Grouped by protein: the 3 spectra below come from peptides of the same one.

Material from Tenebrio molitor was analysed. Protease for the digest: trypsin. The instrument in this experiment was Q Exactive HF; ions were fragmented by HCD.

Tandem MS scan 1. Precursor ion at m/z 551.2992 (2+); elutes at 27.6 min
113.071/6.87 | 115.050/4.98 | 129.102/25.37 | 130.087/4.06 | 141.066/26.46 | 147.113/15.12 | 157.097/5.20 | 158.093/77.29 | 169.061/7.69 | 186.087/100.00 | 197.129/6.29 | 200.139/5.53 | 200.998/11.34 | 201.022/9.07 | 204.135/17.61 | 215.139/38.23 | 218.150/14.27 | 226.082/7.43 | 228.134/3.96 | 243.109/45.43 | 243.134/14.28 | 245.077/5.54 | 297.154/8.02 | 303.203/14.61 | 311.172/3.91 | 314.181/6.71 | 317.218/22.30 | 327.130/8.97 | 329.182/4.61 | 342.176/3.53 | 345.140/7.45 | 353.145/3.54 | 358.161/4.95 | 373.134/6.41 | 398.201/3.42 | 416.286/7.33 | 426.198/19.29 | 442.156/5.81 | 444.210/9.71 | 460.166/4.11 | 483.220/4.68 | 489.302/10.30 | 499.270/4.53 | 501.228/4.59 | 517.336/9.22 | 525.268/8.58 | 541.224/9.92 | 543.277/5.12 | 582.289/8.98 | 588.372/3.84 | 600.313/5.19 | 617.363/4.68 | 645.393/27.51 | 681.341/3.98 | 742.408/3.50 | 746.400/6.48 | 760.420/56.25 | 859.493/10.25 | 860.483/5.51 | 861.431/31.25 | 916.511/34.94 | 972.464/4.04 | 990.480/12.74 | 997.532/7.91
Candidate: NAGVDGATVVAK
Certainty: 99%
Peaks accounted for: y(1)-H2O at 129.102 | y(1)-NH3 at 130.087 | y(1) at 147.113 | int. GV at 157.097 | a(2) at 158.093 | b(2)-NH3 at 169.061 | b(2) at 186.087 | y(2)-H2O at 200.139 | y(2) at 218.150 | b(3)-NH3 at 226.082 | int. AGV at 228.134 | b(3) at 243.109 | a(4) at 314.181 | y(3) at 317.218 | int. GATV at 329.182 | b(4) at 342.176 | int. DGAT at 345.140 | y(4) at 416.286 | y(5) at 517.336 | y(6) at 588.372 | y(7) at 645.393 | y(8)-H2O at 742.408 | y(8) at 760.420 | y(9) at 859.493 | y(10) at 916.511
Another precursor seems to contribute: LEDEQSVVGK, charge 2, m/z 552.28; its peaks: y(2) at 204.135 | b(2) at 243.134 | y(3) at 303.203 | b(3) at 358.161 | y(5) at 489.302 | y(6) at 617.363 | y(7) at 746.400 | y(8) at 861.431 | y(9) at 990.480

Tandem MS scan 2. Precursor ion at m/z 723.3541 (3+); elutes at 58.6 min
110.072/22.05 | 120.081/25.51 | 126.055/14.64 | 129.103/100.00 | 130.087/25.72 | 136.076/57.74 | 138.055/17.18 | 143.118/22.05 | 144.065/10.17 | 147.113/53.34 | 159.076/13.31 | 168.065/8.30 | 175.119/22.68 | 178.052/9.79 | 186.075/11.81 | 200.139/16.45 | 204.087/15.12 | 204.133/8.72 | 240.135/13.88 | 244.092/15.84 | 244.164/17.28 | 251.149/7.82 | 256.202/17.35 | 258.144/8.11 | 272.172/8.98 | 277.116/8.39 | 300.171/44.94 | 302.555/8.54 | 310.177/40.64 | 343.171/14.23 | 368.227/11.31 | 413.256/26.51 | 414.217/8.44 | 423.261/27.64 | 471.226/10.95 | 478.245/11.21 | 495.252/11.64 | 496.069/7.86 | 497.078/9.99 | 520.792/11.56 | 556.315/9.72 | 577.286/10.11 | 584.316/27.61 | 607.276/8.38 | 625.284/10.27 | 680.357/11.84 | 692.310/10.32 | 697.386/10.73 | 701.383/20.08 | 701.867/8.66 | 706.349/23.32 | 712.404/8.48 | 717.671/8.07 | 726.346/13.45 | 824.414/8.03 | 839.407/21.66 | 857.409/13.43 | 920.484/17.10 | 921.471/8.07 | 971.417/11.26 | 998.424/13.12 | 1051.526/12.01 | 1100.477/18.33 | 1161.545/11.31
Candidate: RADQIKDQIENTTSEYEK
Certainty: 99%
Peaks accounted for: y(1)-H2O at 129.103 | y(1)-NH3 at 130.087 | imm. Y at 136.076 | y(1) at 147.113 | y(2)-H2O at 258.144 | b(3) at 343.171 | b(7)²⁺ at 414.217 | b(4) at 471.226 | b(8)²⁺ at 478.245 | a(5) at 556.315 | b(5) at 584.316 | y(10)²⁺ at 607.276 | b(6) at 712.404 | precursor-NH3³⁺ at 717.671 | y(8) at 971.417 | b(9)-NH3 at 1051.526 | y(9) at 1100.477

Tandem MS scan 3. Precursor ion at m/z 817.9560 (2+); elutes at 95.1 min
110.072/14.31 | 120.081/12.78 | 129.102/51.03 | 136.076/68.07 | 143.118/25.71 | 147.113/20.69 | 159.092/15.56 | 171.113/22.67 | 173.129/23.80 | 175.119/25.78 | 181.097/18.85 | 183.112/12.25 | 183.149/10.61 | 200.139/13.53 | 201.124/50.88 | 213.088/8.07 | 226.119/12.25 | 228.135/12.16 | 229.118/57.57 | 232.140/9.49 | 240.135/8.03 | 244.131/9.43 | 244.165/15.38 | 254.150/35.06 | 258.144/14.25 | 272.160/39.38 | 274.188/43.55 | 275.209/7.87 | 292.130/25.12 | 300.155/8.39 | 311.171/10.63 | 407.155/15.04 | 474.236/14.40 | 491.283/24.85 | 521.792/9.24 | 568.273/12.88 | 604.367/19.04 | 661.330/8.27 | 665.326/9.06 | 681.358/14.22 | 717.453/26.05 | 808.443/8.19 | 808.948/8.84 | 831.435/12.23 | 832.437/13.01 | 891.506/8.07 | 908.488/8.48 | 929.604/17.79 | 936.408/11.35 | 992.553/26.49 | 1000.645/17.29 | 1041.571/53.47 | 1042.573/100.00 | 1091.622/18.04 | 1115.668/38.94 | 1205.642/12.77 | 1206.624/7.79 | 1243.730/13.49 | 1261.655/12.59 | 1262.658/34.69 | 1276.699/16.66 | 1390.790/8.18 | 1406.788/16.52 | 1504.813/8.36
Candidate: VEYQDALVLLSEKK
Certainty: 99%
Peaks accounted for: y(1)-H2O at 129.102 | imm. Y at 136.076 | y(1) at 147.113 | a(2) at 201.124 | b(2) at 229.118 | y(2) at 275.209 | int. DAL at 300.155 | int. YQD at 407.155 | y(4) at 491.283 | y(5) at 604.367 | y(6) at 717.453 | precursor-H2O²⁺ at 808.948 | y(8) at 929.604 | y(9) at 1000.645 | y(10) at 1115.668 | y(11) at 1243.730 | y(12) at 1406.788

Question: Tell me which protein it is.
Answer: Heat shock protein 60 (GEV33_008105, A0A8J6LIB0).

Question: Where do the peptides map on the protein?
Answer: VEYQDALVLLSEKK (6-19), RADQIKDQIENTTSEYEK (139-156), NAGVDGATVVAK (251-262).

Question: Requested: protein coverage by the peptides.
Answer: 44 of 342 amino acid residues (13%).